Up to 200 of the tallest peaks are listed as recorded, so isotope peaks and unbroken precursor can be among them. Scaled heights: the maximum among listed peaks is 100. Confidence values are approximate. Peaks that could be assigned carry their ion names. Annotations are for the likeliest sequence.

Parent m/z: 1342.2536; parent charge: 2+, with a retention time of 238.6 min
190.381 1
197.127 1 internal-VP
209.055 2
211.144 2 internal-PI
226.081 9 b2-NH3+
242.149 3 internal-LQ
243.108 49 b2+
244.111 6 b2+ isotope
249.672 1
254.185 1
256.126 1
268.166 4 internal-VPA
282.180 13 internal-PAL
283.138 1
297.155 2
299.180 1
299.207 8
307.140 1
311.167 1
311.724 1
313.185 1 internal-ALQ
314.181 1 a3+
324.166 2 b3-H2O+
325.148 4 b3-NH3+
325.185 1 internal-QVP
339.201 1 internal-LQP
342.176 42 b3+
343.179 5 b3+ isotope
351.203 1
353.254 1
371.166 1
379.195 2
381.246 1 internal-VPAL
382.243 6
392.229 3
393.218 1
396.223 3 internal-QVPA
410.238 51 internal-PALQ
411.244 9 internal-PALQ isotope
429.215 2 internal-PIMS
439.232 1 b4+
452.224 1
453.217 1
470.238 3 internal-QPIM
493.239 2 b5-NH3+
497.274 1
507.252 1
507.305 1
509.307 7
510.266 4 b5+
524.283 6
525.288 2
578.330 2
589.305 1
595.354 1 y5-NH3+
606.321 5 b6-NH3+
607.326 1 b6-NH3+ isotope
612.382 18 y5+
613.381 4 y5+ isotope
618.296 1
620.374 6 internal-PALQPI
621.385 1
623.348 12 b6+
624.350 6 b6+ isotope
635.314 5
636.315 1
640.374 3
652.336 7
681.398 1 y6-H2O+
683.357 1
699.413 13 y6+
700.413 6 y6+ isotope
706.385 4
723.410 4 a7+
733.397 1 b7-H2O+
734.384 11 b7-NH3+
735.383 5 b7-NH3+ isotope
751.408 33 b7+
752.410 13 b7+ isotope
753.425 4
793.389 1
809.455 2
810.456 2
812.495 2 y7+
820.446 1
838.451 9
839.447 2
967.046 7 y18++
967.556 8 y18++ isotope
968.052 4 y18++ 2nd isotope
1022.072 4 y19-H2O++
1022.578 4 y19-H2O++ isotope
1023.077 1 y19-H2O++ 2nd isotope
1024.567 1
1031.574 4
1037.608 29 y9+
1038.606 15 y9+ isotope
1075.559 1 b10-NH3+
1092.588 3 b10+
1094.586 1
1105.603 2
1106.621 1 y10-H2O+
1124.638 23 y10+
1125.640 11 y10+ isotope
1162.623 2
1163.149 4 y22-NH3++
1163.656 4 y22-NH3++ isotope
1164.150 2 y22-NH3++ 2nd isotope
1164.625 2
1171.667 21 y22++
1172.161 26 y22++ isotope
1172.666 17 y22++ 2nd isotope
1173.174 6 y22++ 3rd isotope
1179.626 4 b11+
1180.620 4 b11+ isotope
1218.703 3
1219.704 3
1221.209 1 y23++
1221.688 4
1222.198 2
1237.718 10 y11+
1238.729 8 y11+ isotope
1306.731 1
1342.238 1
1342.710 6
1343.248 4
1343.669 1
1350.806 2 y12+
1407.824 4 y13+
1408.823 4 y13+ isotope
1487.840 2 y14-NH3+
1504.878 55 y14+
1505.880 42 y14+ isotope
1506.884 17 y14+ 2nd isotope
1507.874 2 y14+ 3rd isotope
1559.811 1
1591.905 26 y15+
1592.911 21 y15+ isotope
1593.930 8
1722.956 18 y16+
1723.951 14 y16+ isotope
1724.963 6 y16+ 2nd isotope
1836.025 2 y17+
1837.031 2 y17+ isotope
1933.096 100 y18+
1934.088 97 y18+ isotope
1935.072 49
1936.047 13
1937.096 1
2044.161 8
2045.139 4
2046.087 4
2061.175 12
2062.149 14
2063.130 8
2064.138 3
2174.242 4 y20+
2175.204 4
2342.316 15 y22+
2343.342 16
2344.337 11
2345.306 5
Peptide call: NQVPALQPIMSPGLLSPQLSPQLVR (confident, 99%)
Elemental formula: C120H203N33O34S
Theoretical neutral mass: 2682.4891 Da
Precursor mass error: +1.3 ppm
Matched intensity: 77%
Bond coverage: 18 of 24
From protein: DNA-binding protein SATB2 (SATB2, Q9UPW6)
Residues the ladder does not order: N1-Q2, P17-Q18, P21-R25

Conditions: Species sampled: Homo sapiens. Conditions of this sample: strain: K562; treatment: none (nuclear proteome); extract: nuclear extract, FASP digest; method: label-free, SAX fractionation; fraction: SAX pH 8. Enzymatic digestion was performed using trypsin. Fragmentation type: HCD.